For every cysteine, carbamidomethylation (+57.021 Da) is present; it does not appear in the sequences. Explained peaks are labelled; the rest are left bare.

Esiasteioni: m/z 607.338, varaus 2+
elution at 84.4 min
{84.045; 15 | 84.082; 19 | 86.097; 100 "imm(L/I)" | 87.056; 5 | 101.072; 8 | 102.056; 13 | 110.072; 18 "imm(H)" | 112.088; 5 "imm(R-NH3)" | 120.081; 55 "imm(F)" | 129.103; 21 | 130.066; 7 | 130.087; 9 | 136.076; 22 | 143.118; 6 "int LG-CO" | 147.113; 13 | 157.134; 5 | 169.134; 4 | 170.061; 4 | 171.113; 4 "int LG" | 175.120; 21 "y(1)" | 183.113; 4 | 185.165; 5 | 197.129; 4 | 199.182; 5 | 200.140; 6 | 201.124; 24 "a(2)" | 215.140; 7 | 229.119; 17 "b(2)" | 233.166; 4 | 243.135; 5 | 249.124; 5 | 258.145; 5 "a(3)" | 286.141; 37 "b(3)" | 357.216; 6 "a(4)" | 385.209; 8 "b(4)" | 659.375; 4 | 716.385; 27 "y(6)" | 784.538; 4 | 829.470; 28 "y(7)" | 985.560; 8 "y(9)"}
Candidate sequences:
#1 DLGVLGSFIHR: almost certain, 99%
Molecular formula: C55H88N16O15
Cleavages seen: 5 of 10
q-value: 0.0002
Measured neutral mass: 1212.661 Da
Residues whose order the peaks leave open: D1-L2, G6-H10

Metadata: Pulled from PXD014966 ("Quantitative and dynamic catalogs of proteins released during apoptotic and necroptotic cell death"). Species: Homo sapiens. Sample details: time: 1 h; method: label-free. Proteolytic enzyme: trypsin. The fragments were produced by HCD.